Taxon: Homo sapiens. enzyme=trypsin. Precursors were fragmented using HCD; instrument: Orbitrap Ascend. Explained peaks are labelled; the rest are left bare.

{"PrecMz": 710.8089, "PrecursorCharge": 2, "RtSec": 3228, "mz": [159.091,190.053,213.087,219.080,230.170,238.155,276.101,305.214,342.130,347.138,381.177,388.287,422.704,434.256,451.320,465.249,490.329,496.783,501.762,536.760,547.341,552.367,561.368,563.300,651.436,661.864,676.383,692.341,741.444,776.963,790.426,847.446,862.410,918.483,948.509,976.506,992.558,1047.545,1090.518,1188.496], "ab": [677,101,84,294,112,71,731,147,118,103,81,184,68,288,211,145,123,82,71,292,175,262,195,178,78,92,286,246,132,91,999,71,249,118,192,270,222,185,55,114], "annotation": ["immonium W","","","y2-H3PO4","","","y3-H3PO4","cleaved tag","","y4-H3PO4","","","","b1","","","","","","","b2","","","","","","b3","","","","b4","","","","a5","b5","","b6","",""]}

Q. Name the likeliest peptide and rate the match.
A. [TMTpro]-ELENWAGS[Phospho]M - 0.99

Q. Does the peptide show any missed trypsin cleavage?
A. None.